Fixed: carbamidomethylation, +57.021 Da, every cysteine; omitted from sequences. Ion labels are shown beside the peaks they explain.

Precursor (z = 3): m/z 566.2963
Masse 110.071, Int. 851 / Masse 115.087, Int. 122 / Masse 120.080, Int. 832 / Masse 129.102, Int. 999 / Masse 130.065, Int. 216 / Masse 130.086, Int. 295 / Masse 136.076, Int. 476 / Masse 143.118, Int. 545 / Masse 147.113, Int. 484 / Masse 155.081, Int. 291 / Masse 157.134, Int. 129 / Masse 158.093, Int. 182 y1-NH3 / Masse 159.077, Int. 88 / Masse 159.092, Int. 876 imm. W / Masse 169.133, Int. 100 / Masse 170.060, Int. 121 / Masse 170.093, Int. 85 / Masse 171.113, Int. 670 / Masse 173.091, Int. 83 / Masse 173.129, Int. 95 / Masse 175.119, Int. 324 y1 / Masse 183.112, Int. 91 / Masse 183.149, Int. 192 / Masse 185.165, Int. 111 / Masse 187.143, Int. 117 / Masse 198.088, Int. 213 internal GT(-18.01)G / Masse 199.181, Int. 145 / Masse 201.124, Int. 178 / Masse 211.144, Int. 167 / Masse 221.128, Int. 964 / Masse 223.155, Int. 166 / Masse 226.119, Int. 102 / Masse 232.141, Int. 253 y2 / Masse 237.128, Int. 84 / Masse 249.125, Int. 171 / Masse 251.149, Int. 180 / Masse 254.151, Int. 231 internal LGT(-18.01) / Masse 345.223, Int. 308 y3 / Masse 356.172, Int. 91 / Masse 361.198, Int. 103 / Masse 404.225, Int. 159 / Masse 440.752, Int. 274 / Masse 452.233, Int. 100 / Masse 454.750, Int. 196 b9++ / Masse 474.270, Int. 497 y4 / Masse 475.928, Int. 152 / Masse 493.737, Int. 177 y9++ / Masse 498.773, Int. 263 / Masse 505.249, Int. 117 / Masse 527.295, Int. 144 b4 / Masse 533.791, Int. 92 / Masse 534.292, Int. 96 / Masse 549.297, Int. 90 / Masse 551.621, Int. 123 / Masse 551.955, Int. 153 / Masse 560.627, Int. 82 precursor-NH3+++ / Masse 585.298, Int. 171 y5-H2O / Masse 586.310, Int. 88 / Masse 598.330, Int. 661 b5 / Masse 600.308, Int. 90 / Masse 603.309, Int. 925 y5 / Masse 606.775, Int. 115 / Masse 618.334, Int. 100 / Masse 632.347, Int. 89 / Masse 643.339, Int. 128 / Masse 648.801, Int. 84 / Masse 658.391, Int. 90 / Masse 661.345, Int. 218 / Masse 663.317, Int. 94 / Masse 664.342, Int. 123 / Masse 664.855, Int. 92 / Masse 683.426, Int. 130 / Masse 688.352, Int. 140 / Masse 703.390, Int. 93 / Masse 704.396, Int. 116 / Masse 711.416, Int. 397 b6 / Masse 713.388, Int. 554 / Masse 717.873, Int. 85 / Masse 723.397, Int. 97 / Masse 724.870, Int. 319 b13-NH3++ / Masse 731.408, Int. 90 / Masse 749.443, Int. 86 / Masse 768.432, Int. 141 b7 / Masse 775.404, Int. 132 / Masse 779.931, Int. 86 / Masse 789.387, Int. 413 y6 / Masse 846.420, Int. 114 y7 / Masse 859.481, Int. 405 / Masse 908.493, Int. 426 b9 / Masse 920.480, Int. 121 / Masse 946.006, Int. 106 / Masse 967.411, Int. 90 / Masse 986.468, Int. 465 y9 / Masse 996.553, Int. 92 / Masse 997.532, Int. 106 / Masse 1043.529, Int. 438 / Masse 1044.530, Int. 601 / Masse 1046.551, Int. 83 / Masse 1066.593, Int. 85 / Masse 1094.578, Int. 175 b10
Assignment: QRLEALGT(-18.01)GWEELGR
Reliability: probable
Modified residues: dehydration on T8 | Precursor mass error: -1.3 ppm | Backbone bonds with an ion: 11 of 14 | Stretches of unproven order: Q1-E4

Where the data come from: Organisms in this study: Homo sapiens and Mus musculus. Experimental condition: strain: C57BL/6; material: cerebellum; genotype: Sacs knockout; extract: whole tissue lysate (8 M urea); method: Orbitrap Exploris 480. Cleavage enzyme: trypsin. Fragmentation was done with HCD.